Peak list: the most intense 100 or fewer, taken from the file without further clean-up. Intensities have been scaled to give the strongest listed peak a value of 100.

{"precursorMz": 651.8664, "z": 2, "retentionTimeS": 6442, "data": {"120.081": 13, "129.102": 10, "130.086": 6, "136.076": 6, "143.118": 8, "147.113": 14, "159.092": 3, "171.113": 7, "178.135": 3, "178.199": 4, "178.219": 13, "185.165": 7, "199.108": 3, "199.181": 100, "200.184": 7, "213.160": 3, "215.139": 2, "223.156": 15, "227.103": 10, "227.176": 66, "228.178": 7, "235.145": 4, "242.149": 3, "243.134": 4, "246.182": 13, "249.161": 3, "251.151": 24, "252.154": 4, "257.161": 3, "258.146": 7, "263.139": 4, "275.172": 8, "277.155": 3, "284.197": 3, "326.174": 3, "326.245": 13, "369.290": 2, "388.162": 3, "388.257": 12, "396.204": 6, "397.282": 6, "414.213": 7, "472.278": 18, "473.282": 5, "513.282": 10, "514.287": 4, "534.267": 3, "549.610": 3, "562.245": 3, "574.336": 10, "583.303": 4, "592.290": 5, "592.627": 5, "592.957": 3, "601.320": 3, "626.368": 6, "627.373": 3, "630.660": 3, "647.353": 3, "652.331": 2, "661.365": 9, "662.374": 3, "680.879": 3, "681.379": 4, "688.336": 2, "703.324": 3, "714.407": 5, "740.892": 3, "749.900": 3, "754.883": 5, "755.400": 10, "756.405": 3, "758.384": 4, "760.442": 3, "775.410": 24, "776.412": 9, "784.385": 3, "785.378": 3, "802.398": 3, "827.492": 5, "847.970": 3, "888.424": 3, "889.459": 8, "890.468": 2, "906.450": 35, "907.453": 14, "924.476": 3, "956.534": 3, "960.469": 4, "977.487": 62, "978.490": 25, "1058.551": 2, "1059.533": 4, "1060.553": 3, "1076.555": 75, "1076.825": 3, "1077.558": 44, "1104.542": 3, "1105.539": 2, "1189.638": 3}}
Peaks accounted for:
y1	147.113
y2	275.172
y3	388.257
y4	574.336
y5	661.365
y6	775.410
y7	906.450
y8	977.487
y9	1076.555
y10	1189.638
b2	227.176
b3	326.245
b4	397.282
y1-H2O	129.102
y1-NH3	130.086
y2-H2O	257.161
y2-NH3	258.146
y6-NH3	758.384
y8-NH3	960.469
y9-H2O	1058.551
y9-NH3	1059.533
a2	199.181
internal VA-CO	143.118
internal VA	171.113
internal IV-CO	185.165
internal IV	213.160
internal LQ	242.149
internal IVA	284.197
internal NSW	388.162
immonium W	159.092
a2 isotope	200.184
b2 isotope	228.178
y5 isotope	662.374
y6 isotope	776.412
y7 isotope	907.453
y8 isotope	978.490
y9 isotope	1077.558
Putative peptide: LIVAMNSWLQK, near certain
Mass error: +1.3 ppm
Matched intensity: 66%
Bonds covered: 10 of 10
Order not shown by the fragments: none

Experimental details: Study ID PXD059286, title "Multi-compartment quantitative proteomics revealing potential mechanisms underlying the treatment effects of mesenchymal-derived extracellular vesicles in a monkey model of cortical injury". Biological source: Macaca mulatta. Digestion was done with trypsin. Fragmentation was carried out by HCD, with Orbitrap Fusion Lumos as the instrument.